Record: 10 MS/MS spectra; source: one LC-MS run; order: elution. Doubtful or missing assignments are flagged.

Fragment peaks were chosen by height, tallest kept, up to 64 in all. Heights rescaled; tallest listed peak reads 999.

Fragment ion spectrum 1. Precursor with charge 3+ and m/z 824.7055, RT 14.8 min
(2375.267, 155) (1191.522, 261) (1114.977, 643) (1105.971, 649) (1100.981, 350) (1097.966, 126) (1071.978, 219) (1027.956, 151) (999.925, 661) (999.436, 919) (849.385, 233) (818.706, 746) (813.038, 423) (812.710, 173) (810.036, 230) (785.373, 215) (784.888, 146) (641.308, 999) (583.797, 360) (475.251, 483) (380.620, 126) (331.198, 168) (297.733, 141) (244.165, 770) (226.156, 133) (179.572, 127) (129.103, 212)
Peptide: TRWLHSGRGDDASEEGQN[Deamidated]GSSPK 90%
Monoisotopic mass: 2471.1062 Da | Organism: Mus musculus
Assigned peaks: 129.10 y1-H2O, 226.16 y2-H2O, 244.17 y2, 331.20 y3, 475.25 y5, 583.80 b10++, 641.31 b11++, 818.71 precursor-H2O+++, 849.39 b15++, 999.44 b18++, 1027.96 b19++, 1105.97 b21-H2O++, 1114.98 b21++, 1191.52 y12

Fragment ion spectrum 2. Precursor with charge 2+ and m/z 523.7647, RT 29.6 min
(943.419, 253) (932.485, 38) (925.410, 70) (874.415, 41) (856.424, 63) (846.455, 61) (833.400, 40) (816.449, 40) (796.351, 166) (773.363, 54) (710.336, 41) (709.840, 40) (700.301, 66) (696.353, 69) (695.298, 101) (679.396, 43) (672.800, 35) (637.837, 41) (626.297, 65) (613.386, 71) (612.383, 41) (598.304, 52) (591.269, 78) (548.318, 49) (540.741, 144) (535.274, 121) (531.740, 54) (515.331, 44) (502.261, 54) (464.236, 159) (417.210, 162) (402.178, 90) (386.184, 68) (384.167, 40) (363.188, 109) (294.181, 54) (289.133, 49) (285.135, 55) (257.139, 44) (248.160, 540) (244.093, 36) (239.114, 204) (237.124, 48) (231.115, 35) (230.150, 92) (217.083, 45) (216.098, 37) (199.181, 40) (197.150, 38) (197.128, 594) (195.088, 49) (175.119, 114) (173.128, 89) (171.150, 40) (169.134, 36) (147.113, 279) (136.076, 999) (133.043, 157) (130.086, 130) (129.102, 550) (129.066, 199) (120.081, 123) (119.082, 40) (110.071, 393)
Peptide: [Carbamyl]-GIHDSFVTK 80%
Assigned peaks: 110.07 Imm-H, 120.08 Imm-F, 129.10 y1-H2O, 130.09 y1-NH3, 147.11 y1, 230.15 y2-H2O, 248.16 y2, 417.21 y7++, 696.35 y6, 700.30 b6, 833.40 y7

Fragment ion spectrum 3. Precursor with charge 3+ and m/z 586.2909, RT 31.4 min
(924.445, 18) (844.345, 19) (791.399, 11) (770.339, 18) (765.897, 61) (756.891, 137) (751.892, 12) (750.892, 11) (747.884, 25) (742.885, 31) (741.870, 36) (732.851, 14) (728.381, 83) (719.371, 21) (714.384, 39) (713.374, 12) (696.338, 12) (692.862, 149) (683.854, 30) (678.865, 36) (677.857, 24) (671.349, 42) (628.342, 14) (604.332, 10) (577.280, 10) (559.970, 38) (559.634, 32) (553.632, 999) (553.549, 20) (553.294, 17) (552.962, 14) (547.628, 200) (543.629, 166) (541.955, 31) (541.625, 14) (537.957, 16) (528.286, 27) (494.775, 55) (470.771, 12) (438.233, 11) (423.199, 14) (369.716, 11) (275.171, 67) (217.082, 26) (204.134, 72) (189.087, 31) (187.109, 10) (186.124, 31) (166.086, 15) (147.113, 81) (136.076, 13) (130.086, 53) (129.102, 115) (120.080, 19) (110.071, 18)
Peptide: RSALSSS[Phospho]LRDLSEAGK 30%; else RSALS[Phospho]SSLRDLSEAGK 25%; else RS[Phospho]ALSSSLRDLSEAGK 20%; else RSALSS[Phospho]SLRDLSEAGK 15%
The fragments leave the site open.
Assigned peaks, assuming the first: 129.10 y1-H2O, 130.09 y1-NH3, 147.11 y1, 186.12 y2-H2O, 187.11 y2-NH3, 189.09 int. SE-CO, 204.13 y2, 217.08 int. SE, 275.17 y3, 438.23 y8++, 470.77 b9-H3PO4++, 494.78 y9++, 528.29 b10-H3PO4++, 553.63 precursor-H3PO4+++, 577.28 b10++, 604.33 y6, 628.34 b12-H3PO4++, 671.35 b7-H3PO4, 692.86 b13-H3PO4++, 728.38 b14-H3PO4++, 732.85 b13-H2O++, 751.89 y15-H3PO4++, 756.89 b15-H3PO4++

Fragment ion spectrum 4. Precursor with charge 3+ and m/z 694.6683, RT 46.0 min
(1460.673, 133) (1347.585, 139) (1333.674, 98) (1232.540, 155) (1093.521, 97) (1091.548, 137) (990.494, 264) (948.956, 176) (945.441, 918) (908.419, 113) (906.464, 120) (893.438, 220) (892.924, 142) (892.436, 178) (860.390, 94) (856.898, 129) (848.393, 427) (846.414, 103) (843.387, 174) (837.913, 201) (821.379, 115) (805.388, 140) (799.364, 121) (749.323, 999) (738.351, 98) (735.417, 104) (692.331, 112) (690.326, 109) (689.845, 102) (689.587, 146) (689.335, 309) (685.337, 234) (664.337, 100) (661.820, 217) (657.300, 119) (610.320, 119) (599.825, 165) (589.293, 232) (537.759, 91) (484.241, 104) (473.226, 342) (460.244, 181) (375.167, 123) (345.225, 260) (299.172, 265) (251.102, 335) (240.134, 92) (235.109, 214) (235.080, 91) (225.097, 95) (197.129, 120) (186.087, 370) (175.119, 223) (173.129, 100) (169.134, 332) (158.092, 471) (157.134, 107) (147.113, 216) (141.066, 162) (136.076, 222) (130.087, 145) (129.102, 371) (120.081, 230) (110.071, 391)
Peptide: NALVSHLDGTT[Formyl]PVC[Carbamidomethyl]EDIGR 70%; else NALVSHLDGT[Formyl]TPVC[Carbamidomethyl]EDIGR 20%
The fragments leave the site open.
Assigned peaks, assuming the first: 110.07 Imm-H, 158.09 a2, 169.13 int. PV-CO, 175.12 y1, 186.09 b2, 197.13 int. PV, 225.10 int. SH, 299.17 b3, 345.23 y3, 375.17 y6++, 460.24 y4, 473.23 y8++, 589.29 y5, 735.42 b7, 738.35 b14-H2O++, 749.32 y6, 799.36 y14++, 848.39 y7, 860.39 b16-H2O++, 945.44 y8, 948.96 y17++, 990.49 b10-H2O, 1232.54 y11, 1333.67 b13, 1347.59 y12, 1460.67 y13

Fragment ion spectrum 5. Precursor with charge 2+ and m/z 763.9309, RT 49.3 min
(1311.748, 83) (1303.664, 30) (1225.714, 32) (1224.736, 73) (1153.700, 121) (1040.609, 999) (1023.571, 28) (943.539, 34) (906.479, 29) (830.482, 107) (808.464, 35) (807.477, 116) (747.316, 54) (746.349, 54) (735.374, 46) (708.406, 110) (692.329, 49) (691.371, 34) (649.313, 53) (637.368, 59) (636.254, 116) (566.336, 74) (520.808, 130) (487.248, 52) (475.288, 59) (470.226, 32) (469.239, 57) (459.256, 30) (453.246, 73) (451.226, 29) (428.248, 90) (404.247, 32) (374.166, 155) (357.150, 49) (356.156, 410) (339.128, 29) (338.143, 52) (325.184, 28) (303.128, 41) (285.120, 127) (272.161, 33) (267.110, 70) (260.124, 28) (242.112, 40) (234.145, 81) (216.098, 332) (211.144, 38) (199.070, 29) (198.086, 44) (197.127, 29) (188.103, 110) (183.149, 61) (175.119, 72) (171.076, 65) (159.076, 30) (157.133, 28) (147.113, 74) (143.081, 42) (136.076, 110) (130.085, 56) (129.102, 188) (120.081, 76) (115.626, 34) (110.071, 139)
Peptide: NTSALPINQIAAVSK 99%
Monoisotopic mass: 1525.8464 Da | Organism: Mus musculus
Assigned peaks: 129.10 y1-H2O, 130.09 y1-NH3, 143.08 int. AA, 147.11 y1, 159.08 int. SA, 183.15 int. LP-CO, 188.10 a2, 198.09 b2-H2O, 199.07 b2-NH3, 211.14 int. LP, 216.10 b2, 234.15 y2, 242.11 int. TSA-H2O, 260.12 int. TSA, 272.16 int. SAL, 285.12 b3-H2O, 303.13 b3, 325.18 int. PIN, 356.16 b4-H2O, 374.17 b4, 404.25 y4, 453.25 int. PINQ, 459.26 a5, 469.24 b5-H2O, 470.23 b5-NH3, 475.29 y5, 487.25 b5, 520.81 y10++, 637.37 int. PINQIA, 830.48 y8, 943.54 y9, 1023.57 y10-NH3, 1040.61 y10, 1153.70 y11, 1224.74 y12, 1311.75 y13

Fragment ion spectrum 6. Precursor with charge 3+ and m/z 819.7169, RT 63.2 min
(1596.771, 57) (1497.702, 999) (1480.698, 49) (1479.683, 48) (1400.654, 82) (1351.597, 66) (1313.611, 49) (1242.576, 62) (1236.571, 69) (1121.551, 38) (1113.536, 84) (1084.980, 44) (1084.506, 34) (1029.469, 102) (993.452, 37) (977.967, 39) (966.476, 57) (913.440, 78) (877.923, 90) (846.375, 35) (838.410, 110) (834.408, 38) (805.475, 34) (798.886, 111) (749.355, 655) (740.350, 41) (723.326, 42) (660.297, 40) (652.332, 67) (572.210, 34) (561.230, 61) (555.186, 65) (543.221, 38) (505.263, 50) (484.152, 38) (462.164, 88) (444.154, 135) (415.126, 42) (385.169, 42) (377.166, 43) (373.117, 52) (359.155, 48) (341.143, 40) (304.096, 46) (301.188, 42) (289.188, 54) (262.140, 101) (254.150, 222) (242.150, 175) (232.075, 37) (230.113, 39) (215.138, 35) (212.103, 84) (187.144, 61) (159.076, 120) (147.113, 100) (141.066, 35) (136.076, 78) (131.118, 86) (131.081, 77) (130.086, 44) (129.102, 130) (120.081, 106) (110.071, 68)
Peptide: GTLQCEASAVPSAEFQWFKDDK 99%
Monoisotopic mass: 2456.1318 Da | Organism: Mus musculus
Assigned peaks: 120.08 Imm-F, 129.10 y1-H2O, 130.09 y1-NH3, 131.08 a2, 141.07 b2-H2O, 147.11 y1, 159.08 b2, 187.14 int. TL-CO, 212.10 int. ASA-H2O, 215.14 int. TL, 230.11 int. ASA, 232.08 int. QC, 242.15 int. LQ, 254.15 b3-H2O, 262.14 y2, 304.10 int. CEA, 359.16 y3-H2O, 377.17 y3, 385.17 int. PSAE, 505.26 y4, 652.33 y5, 660.30 int. PSAEFQ, 740.35 y12-H2O++, 749.36 y12++, 798.89 y13++, 834.41 y14++, 838.41 y6, 877.92 y15++, 913.44 y16++, 966.48 y7, 977.97 y17++, 1029.47 y18++, 1084.98 y19-NH3++, 1113.54 y8, 1242.58 y9, 1313.61 y10, 1400.65 y11, 1479.68 y12-H2O, 1480.70 y12-H2O isotope, 1497.70 y12, 1596.77 y13

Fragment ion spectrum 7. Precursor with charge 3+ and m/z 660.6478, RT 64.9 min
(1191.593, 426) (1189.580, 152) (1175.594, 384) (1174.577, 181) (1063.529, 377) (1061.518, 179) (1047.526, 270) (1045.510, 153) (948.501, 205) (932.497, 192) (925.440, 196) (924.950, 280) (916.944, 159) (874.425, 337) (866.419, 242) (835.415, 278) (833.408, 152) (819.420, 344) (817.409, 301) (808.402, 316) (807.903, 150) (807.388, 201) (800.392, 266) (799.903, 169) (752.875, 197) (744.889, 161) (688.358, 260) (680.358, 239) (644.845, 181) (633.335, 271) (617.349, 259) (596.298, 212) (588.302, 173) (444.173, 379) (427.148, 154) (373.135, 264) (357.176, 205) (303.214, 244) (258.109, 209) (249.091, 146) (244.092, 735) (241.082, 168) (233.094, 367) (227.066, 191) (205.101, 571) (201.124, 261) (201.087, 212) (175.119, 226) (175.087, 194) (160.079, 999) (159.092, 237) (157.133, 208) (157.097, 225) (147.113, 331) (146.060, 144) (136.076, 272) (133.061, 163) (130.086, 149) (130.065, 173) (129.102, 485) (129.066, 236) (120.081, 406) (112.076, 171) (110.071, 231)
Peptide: MTDQEAIQDLW[Dioxidation]QWRK 85%
Monoisotopic mass: 1978.9207 Da
Assigned peaks: 129.10 y1-H2O, 130.09 y1-NH3, 147.11 y1, 159.09 Imm-W, 205.10 a2, 233.09 b2, 303.21 y2, 357.18 int. IQD, 373.14 int. DQE, 444.17 int. DQEA, 596.30 y8++, 617.35 y4, 688.36 y10++, 752.88 y11++, 807.90 y12-H2O++, 808.40 y12-NH3++, 835.42 y5, 874.43 y13++, 924.95 y14++, 948.50 y6, 1045.51 y7-H2O, 1063.53 y7, 1174.58 y8-NH3, 1191.59 y8

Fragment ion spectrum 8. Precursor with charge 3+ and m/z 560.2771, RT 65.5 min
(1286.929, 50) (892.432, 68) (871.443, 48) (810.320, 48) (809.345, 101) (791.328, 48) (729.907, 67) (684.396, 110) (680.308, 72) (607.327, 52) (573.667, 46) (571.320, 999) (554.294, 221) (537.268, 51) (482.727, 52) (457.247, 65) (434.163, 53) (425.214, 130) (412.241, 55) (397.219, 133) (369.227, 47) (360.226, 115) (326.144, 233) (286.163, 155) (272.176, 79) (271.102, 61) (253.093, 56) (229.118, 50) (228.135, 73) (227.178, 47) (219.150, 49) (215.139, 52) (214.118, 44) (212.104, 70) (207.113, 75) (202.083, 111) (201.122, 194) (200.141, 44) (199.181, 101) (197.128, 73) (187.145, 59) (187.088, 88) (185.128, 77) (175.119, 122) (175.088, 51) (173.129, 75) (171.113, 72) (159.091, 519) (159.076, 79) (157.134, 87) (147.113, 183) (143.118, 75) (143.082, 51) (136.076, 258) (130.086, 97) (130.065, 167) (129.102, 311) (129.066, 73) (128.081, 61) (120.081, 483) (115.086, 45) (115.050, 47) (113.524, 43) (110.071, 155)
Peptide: NSS[Dehydrated]YFVEWIPNNVK 80%; else NS[Dehydrated]SYFVEWIPNNVK 5%
The fragments leave the site open.
Assigned peaks, assuming the first: 120.08 Imm-F, 129.10 y1-H2O, 130.09 y1-NH3, 136.08 Imm-Y, 147.11 y1, 159.09 Imm-W, 201.12 int. VE-CO, 202.08 b2, 212.10 int. PN, 214.12 int. NV, 229.12 int. VE, 253.09 b3-H2O, 271.10 b3, 286.16 y5++, 326.14 int. PNN, 360.23 y3, 425.21 int. PNNV, 434.16 b4, 457.25 y4-NH3, 554.29 y5-NH3, 571.32 y5, 680.31 b6, 684.40 y6, 791.33 b7-H2O, 809.35 b7

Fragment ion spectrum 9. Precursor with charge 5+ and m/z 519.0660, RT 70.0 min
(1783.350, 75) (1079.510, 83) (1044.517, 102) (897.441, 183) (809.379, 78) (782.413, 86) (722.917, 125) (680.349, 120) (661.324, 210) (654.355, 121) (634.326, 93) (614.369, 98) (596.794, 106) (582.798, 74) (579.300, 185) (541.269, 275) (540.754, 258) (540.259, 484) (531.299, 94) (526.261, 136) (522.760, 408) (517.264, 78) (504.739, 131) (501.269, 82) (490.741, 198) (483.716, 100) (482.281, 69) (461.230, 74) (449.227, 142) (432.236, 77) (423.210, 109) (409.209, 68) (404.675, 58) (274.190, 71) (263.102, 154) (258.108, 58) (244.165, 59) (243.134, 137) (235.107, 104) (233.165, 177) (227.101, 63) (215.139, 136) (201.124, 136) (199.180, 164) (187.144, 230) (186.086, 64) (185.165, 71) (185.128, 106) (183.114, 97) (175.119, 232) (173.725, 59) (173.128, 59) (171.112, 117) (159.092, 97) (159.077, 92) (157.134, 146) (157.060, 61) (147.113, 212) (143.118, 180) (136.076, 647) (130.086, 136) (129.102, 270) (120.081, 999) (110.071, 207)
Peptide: ISAPHMHAYALELLFDQLHEGAK 99%
Monoisotopic mass: 2590.3002 Da
Assigned peaks: 110.07 Imm-H, 120.08 Imm-F, 129.10 y1-H2O, 130.09 y1-NH3, 136.08 Imm-Y, 147.11 y1, 157.13 int. AL-CO, 159.08 int. SA, 173.13 a2, 183.11 b2-H2O, 185.13 int. AL, 201.12 b2, 215.14 int. LE-CO, 235.11 int. AY, 243.13 int. LE, 244.17 a3, 258.11 int. EGA, 263.10 int. FD, 423.21 b8++, 449.23 y8++, 504.74 b9++, 522.76 y9++, 540.26 b10++, 541.27 y5, 579.30 y10++, 596.79 b11++, 654.36 y6, 661.32 b12++, 782.41 y7, 897.44 y8, 1044.52 y9, 1079.51 b10

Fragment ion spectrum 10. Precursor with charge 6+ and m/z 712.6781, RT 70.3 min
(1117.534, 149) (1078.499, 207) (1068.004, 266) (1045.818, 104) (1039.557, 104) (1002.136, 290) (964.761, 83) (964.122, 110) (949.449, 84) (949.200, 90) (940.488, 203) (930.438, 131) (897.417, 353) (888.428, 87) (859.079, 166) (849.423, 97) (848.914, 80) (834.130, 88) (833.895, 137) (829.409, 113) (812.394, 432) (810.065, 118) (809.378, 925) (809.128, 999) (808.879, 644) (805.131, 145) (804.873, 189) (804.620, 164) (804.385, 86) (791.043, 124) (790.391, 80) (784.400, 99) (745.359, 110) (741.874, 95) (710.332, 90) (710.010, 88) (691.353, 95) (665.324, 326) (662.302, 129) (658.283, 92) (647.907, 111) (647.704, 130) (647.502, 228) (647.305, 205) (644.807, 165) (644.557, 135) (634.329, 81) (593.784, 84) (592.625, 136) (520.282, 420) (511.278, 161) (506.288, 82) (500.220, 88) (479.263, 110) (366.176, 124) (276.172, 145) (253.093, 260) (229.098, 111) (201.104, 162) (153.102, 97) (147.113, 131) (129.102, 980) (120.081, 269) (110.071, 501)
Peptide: GLN[Deamidated]GAC[Carbamidomethyl]SVHKYTGTFAGQPVHFKMTSVC[Carbamidomethyl]GHVM[Oxidation]TLDFLGK via the M+1 peak 45%; else GLNGAC[Carbamidomethyl]SVHKYTGTFAGQ[Deamidated]PVHFKMTSVC[Carbamidomethyl]GHVM[Oxidation]TLDFLGK via the M+1 peak 5%
Assigned peaks, assuming the first: 110.07 Imm-H, 120.08 Imm-F, 129.10 y1-H2O, 147.11 y1, 153.10 b2-H2O, 511.28 y9-H2O++, 520.28 y9++, 790.39 y14++, 940.49 y8, 1039.56 y9

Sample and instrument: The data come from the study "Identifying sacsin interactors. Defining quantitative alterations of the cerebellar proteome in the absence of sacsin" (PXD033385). The study's record names Homo sapiens and Mus musculus. Sample conditions: strain: C57BL/6; material: cerebellum; genotype: Sacs knockout; extract: whole tissue lysate (8 M urea); method: Orbitrap Exploris 480. The sample was digested using trypsin. The technique used to fragment the peptides was HCD.